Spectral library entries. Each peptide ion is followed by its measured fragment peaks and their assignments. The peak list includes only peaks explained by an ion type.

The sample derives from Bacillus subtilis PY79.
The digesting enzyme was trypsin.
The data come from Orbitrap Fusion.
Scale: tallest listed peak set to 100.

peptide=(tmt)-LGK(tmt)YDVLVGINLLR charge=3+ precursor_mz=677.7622
175.1194 15 y1
230.1709 33 intact tag
315.2607 6 a1
343.2554 6 b1
685.4377 10 y6
784.5065 9 y7
897.5914 8 y8
996.6593 23 y9
1035.6262 68 b5
1134.6957 24 b6
1219.7831 7 a7
1247.7721 27 b7
1346.8470 13 b8
1386.8466 6 b9-NH3
1403.8696 29 b9
1631.0010 12 b11
1689.0323 9 y13
2031.2827 100 prec
Confidence: firm, 99%

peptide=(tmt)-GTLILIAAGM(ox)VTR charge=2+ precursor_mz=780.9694
175.1195 16 y1
230.1710 90 intact tag
259.1411 11 y2-NH3
360.2461 11 a2
388.2415 18 b2
501.3272 33 b3
614.4111 38 b4
657.3716 12 y7-CH4SO
727.4958 46 b5
748.9769 100 prec-CH4SO^2+
770.4557 10 y8-CH4SO
840.5806 22 b6
883.5413 24 y9-CH4SO
911.6199 16 b7
996.6255 16 y10-CH4SO
1109.7146 10 y11-CH4SO
1267.7806 13 b11-H2O
Confidence: firm, 99%

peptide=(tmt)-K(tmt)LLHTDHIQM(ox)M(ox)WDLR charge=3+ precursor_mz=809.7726
110.0714 15 immonium H
175.1191 16 y1
230.1705 27 intact tag
288.2036 83 y2
294.2186 5 b1^2+
350.7606 14 b2^2+
407.3027 15 b3^2+
587.4300 13 b1
643.3915 5 b7-H2O^2+
652.4002 36 b7^2+
700.5148 11 b2
708.9404 11 b8^2+
772.9706 9 b9^2+
813.6043 9 b3
950.6631 22 b4
1166.7339 100 b6
1627.9775 14 b10-CH4SO
Confidence: firm, 99%